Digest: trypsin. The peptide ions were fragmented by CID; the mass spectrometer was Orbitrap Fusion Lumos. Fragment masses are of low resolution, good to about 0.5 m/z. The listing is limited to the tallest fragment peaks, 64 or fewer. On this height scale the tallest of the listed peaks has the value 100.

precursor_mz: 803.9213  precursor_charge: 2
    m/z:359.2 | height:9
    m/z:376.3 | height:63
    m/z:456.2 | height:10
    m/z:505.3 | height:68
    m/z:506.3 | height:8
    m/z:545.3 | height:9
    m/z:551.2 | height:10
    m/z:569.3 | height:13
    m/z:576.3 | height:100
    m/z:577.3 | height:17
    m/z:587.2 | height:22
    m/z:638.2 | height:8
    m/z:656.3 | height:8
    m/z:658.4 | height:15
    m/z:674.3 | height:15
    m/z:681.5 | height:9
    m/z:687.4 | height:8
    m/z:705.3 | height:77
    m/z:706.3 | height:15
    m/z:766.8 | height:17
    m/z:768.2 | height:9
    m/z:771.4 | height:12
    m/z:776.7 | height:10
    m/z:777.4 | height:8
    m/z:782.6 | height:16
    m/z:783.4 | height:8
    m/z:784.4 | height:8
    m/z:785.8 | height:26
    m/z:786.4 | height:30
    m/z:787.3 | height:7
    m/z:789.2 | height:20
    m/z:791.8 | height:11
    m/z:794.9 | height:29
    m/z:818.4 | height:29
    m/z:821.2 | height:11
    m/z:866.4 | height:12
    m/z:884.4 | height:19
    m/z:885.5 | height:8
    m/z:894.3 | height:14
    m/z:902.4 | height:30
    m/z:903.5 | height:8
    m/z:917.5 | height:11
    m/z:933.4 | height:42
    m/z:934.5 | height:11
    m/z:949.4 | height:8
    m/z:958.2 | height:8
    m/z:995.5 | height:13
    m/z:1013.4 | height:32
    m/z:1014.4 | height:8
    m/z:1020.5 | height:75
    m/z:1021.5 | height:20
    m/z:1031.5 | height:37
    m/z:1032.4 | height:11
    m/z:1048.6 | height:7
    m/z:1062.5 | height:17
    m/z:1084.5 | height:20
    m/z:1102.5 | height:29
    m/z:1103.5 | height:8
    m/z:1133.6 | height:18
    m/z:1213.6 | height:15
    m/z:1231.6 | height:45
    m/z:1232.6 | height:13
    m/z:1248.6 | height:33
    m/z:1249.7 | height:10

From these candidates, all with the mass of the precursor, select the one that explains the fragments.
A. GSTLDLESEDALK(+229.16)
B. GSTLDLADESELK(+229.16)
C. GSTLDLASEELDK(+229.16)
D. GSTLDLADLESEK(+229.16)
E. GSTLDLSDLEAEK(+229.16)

GSTLDLSDLEAEK(+229.16), choice E.

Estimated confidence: 99%
Peak assignments: 359.2 is b4 | 376.3 is y1 | 456.2 is b5-H2O | 505.3 is y2 | 506.3 is y2 isotope | 569.3 is b6-H2O | 576.3 is y3 | 577.3 is y3 isotope | 587.2 is b6 | 656.3 is b7-H2O | 674.3 is b7 | 681.5 is y10++ | 687.4 is y4-H2O | 705.3 is y4 | 706.3 is y4 isotope | 789.2 is b8 | 794.9 is p-H2O++ | 818.4 is y5 | 884.4 is b9-H2O | 885.5 is b9-H2O isotope | 902.4 is b9 | 903.5 is b9 isotope | 933.4 is y6 | 934.5 is y6 isotope | 1013.4 is b10-H2O | 1014.4 is b10-H2O isotope | 1020.5 is y7 | 1021.5 is y7 isotope | 1031.5 is b10 | 1032.4 is b10 isotope | 1084.5 is b11-H2O | 1102.5 is b11 | 1103.5 is b11 isotope | 1133.6 is y8 | 1213.6 is b12-H2O | 1231.6 is b12 | 1232.6 is b12 isotope | 1248.6 is y9 | 1249.7 is y9 isotope